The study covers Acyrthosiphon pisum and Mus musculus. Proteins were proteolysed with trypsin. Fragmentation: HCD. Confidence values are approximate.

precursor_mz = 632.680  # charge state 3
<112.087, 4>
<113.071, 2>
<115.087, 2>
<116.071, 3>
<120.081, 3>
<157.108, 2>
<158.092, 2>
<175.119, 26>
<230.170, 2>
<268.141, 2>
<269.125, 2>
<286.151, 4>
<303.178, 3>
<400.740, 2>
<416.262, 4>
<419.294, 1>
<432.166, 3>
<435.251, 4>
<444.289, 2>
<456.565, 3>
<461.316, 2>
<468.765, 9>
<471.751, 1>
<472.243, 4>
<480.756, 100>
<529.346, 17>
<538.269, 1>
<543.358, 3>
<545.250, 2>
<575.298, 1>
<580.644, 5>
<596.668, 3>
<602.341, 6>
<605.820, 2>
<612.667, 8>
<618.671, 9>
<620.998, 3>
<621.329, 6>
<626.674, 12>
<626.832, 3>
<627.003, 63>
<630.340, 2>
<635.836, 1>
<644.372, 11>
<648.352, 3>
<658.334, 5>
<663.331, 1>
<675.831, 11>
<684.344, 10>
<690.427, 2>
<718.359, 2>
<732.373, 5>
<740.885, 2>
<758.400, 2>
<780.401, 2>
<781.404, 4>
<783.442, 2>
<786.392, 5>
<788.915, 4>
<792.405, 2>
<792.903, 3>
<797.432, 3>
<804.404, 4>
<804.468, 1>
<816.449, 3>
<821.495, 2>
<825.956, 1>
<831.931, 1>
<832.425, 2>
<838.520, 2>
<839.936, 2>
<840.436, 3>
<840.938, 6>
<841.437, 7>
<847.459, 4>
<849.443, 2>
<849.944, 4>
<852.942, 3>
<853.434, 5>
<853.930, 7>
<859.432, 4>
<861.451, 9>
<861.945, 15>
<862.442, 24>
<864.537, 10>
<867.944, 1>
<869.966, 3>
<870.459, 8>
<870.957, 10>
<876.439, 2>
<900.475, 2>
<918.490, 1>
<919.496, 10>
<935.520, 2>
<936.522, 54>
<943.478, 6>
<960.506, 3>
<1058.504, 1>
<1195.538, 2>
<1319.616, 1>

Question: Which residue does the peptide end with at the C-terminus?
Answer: R = arginine.

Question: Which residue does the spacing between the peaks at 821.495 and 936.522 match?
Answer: A gap of 115.027 fits aspartate (D), residue mass 115.027.

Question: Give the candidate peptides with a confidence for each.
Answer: (tmtpro)-RVFNDC(cam)RDIIQR
Est. probability: 99%

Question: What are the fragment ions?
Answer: 112.087 -> immonium R-NH3; 120.081 -> immonium F; 157.108 -> y1-H2O+; 158.092 -> y1-NH3+; 175.119 -> y1+; 286.151 -> y2-NH3+; 303.178 -> y2+; 400.740 -> y6++; 416.262 -> y3+; 432.166 -> int(DC(cam)R); 461.316 -> b1+; 468.765 -> b5++; 471.751 -> y7-H2O++; 472.243 -> y7-NH3++; 480.756 -> y7++; 529.346 -> y4+; 538.269 -> y8++; 543.358 -> b2-NH3+; 545.250 -> int(C(cam)RDI); 626.674 -> precursor-H2O+++; 626.832 -> b7++; 627.003 -> precursor-NH3+++; 644.372 -> y5+; 675.831 -> b8-NH3++; 684.344 -> b8++; 690.427 -> b3-NH3+; 718.359 -> y11++; 732.373 -> b9-NH3++; 740.885 -> b9++; 783.442 -> y6-NH3+; 788.915 -> b10-NH3++; 797.432 -> b10++; 804.468 -> b4-NH3+; 821.495 -> b4+; 852.942 -> b11-NH3++; 861.451 -> b11++; 861.945 -> b11++ 13C; 862.442 -> b11++ 13C2; 919.496 -> b5-NH3+; 936.522 -> b5+; 943.478 -> y7-NH3+; 960.506 -> y7+; 1058.504 -> y8-NH3+; 1319.616 -> y10-NH3+

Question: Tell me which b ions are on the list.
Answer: b1, b4, b5, b7, b8, b9, b10 and b11.

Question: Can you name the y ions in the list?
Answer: y1, y2, y3, y4, y5, y6, y7, y8 and y11.

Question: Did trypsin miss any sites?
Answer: The number of missed sites is 2: after R1 and R7.